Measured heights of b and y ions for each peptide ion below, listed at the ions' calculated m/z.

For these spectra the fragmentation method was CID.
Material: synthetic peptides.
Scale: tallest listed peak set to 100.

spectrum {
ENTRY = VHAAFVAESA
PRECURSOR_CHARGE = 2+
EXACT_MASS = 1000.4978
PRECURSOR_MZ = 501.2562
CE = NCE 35
   m/z (Th)  norm. int.  assignment
===================================
    177.087          19         y_2
    237.135           3         b_2
    306.130           8         y_3
    308.172          13         b_3
    313.176           2       b_6++
    348.695          15       b_7++
    377.167          22         y_4
    379.209           5         b_4
    413.216          30       b_8++
    451.722           8       y_9++
    456.732         100       b_9++
    476.235          11         y_5
    526.277          13         b_5
    623.304           6         y_6
    625.346          60         b_6
    694.341           3         y_7
    696.383          36         b_7
    765.378           4         y_8
    825.425          89         b_8
    902.437           1         y_9
    912.457           3         b_9
}

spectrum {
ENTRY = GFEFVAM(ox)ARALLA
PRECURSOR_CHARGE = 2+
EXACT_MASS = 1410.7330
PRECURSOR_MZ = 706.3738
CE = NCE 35
   m/z (Th)  norm. int.  assignment
===================================
    481.208           1         b_4
    543.361           4         y_5
    548.766           3      b_10++
    580.277           3         b_5
    604.329           1      y_11++
    605.308          30      b_11++
    614.398           3         y_6
    651.314           3         b_6
    661.850         100      b_12++
    677.863           3      y_12++
    761.434           3         y_7
    798.349           2         b_7
    832.471           5         y_8
    869.386           4         b_8
    931.539           1         y_9
   1025.487           5         b_9
   1078.608           1        y_10
   1096.524           4        b_10
   1209.609          17        b_11
}

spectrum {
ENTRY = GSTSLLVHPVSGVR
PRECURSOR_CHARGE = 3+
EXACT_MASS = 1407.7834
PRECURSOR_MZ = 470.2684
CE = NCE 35
   m/z (Th)  norm. int.  assignment
===================================
    376.214          23       y_7++
    425.748          54       y_8++
    446.225          15         b_5
    482.290         100       y_9++
    538.832          38      y_10++
    539.798          23      b_11++
    559.309          15         b_6
    582.348          38      y_11++
    632.872          31      y_12++
}

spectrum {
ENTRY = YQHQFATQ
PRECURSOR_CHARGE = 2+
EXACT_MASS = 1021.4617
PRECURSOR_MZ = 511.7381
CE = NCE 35
   m/z (Th)  norm. int.  assignment
===================================
    147.076          14         y_1
    248.124          63         y_2
    292.129          13         b_2
    319.161          16         y_3
    388.180           2       b_6++
    429.188          24         b_3
    430.206          56       y_7++
    438.704           8       b_7++
    466.230          33         y_4
    557.247          17         b_4
    594.288          13         y_5
    704.315          44         b_5
    731.347          14         y_6
    775.352          94         b_6
    859.406          16         y_7
    876.400         100         b_7
}

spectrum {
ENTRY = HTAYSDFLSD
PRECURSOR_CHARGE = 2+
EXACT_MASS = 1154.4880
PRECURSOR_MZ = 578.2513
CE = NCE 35
   m/z (Th)  norm. int.  assignment
===================================
    221.077          21         y_2
    334.161           6         y_3
    468.217          20       b_8++
    473.214           3         b_4
    481.229           2         y_4
    511.733         100       b_9++
    560.246          12         b_5
    596.256           2         y_5
    675.273           4         b_6
    683.288           2         y_6
    822.342          12         b_7
    917.389           1         y_8
    935.426          64         b_8
   1022.458           2         b_9
}

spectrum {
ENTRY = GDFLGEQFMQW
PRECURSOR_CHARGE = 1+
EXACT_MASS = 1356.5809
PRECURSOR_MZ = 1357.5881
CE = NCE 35
   m/z (Th)  norm. int.  assignment
===================================
    611.265           2         y_4
    619.272           2         b_6
    739.323           7         y_5
    747.331          11         b_7
    868.366           1         y_6
    894.399          29         b_8
    925.387           6         y_7
   1025.440          55         b_9
   1038.471           7         y_8
   1153.498         100        b_10
   1185.540           7         y_9
}

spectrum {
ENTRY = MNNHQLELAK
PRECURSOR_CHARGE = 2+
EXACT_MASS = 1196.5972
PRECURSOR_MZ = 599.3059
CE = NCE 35
   m/z (Th)  norm. int.  assignment
===================================
    218.150          29         y_2
    246.091          26         b_2
    331.234          58         y_3
    360.134          10         b_3
    419.743          29       y_7++
    434.193           3       b_7++
    460.277          52         y_4
    476.764         100       y_8++
    490.735          10       b_8++
    497.193          35         b_4
    526.253           3       b_9++
    533.786          87       y_9++
    573.361          74         y_5
    625.251          35         b_5
    701.419          81         y_6
    738.335          35         b_6
    838.478          87         y_7
    867.378          84         b_7
    952.521          52         y_8
    980.462          68         b_8
   1051.499          97         b_9
   1066.564          16         y_9
}

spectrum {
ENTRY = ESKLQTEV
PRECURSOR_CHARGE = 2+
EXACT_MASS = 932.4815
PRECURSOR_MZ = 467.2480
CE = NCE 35
   m/z (Th)  norm. int.  assignment
===================================
    229.634           1       b_4++
    247.129           7         y_2
    348.177          31         y_3
    408.709          13       b_7++
    458.261         100         b_4
    476.235           4         y_4
    586.320           6         b_5
    589.319           4         y_5
    687.367           4         b_6
    717.414           4         y_6
    816.410           8         b_7
}

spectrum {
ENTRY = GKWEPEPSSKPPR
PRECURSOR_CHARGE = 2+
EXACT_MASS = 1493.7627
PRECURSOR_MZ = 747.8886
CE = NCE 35
   m/z (Th)  norm. int.  assignment
===================================
    336.195           1       y_6++
    369.224          15         y_3
    372.203           6         b_3
    384.722           3       y_7++
    456.217           1       b_8++
    497.319          11         y_4
    501.246          21         b_4
    562.291           2      y_10++
    584.352           2         y_5
    598.298           2         b_5
    655.330          27      y_11++
    719.378           2      y_12++
    727.341          12         b_6
    768.436          26         y_7
    897.479           2         y_8
    994.532         100         y_9
    998.458           2         b_9
   1123.574          15        y_10
   1126.553          17        b_10
   1309.654           5        y_11
}

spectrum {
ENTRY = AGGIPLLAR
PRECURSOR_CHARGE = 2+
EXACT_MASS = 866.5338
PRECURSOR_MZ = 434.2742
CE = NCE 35
   m/z (Th)  norm. int.  assignment
===================================
    186.087           2         b_3
    246.156           1         y_2
    285.192           4       y_5++
    299.171          38         b_4
    569.377         100         y_5
    622.392           1         b_7
    739.482           2         y_7
}

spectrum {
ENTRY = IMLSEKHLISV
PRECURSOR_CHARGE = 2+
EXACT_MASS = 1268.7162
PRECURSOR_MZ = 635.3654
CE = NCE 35
   m/z (Th)  norm. int.  assignment
===================================
    205.118          11         y_2
    245.132          20         b_2
    284.676           2       y_5++
    318.202           5         y_3
    358.216           9         b_3
    413.245           3       y_7++
    420.226           2       b_7++
    431.286           5         y_4
    445.248           4         b_4
    456.761           4       y_8++
    476.768          33       b_8++
    513.303          34       y_9++
    533.310         100       b_9++
    568.345          35         y_5
    574.291           5         b_5
    576.826          86      b_10++
    578.823          26      y_10++
    696.440          10         y_6
    702.385           2         b_6
    825.483           8         y_7
    839.444           3         b_7
    912.515          27         y_8
    952.528          26         b_8
   1025.599          25         y_9
   1065.613          24         b_9
   1152.645           1        b_10
   1156.639           2        y_10
}

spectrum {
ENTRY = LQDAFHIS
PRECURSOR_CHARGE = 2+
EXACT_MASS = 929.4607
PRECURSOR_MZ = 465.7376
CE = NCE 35
   m/z (Th)  norm. int.  assignment
===================================
    219.134           9         y_2
    242.150          35         b_2
    356.193          11         y_3
    357.177          11         b_3
    409.196          20       y_7++
    413.216          17       b_7++
    428.214           4         b_4
    503.261           6         y_4
    574.298          10         y_5
    575.282           4         b_5
    689.325         100         y_6
    712.341          20         b_6
    817.384           4         y_7
}

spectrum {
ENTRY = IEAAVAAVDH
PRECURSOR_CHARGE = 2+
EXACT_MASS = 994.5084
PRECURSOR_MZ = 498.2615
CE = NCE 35
   m/z (Th)  norm. int.  assignment
===================================
    156.077           5         y_1
    243.134          40         b_2
    271.104           3         y_2
    314.171          15         b_3
    341.680           2       y_7++
    370.172          10         y_3
    377.198           1       y_8++
    385.208          17         b_4
    441.209          24         y_4
    484.277          27         b_5
    512.246          49         y_5
    555.314          12         b_6
    611.315          34         y_6
    626.351           7         b_7
    682.352          20         y_7
    725.419           3         b_8
    753.389         100         y_8
    840.446           1         b_9
    882.432           5         y_9
}